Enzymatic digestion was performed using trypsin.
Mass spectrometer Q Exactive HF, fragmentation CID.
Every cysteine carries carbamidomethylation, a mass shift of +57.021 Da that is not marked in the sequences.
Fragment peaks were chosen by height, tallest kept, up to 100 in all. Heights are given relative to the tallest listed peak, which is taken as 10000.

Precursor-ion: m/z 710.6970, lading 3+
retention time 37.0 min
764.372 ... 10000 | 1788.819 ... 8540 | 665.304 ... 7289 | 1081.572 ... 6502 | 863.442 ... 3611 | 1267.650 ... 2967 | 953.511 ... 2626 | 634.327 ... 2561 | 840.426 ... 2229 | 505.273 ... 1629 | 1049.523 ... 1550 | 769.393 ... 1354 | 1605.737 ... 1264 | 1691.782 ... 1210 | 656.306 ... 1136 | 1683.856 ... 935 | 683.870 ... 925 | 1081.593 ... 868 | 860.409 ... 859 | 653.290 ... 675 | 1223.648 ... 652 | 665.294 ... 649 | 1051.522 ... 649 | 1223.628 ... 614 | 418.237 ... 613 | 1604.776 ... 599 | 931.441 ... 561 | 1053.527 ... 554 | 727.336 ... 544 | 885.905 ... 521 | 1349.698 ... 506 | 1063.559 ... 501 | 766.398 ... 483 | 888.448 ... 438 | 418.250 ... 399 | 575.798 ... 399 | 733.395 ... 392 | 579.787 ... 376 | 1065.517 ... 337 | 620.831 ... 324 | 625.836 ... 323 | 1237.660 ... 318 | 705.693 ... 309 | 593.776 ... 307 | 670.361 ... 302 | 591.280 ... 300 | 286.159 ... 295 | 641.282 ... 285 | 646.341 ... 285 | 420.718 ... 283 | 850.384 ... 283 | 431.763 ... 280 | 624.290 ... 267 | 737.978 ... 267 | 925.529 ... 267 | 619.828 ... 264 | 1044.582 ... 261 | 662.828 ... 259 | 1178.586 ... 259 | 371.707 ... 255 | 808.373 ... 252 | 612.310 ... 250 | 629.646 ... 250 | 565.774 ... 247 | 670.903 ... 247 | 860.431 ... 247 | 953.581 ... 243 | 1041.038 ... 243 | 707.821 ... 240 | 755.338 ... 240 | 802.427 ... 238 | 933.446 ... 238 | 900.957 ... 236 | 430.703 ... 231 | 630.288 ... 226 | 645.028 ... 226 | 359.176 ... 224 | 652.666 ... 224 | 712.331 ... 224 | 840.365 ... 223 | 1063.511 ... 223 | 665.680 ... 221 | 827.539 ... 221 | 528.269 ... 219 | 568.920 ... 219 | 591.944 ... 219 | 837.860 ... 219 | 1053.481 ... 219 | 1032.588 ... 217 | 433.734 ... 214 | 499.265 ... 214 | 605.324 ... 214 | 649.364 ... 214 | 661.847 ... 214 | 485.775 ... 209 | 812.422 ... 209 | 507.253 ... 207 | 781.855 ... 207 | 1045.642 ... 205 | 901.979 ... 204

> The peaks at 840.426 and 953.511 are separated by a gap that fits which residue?
A residue mass of 113.084, that of leucine or isoleucine (L/I), matches the observed gap of 113.085.

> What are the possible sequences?
LFHEELALQWVVCSGSVR - 99%

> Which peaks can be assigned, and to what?
359.176 internal VVC, 418.237 y_4, 420.718 b_7^2+, 499.265 internal ALQW, 505.273 y_5, 634.327 b_10^2+, 656.306 b_5, 665.304 y_6, 683.870 b_11^2+, 733.395 b_12^2+, 764.372 y_7, 769.393 b_6, 802.427 y_14^2+, 840.426 b_7, 863.442 y_8, 953.511 b_8, 1049.523 y_9, 1063.559 b_9-18, 1081.572 b_9, 1267.650 b_10, 1349.698 b_11-17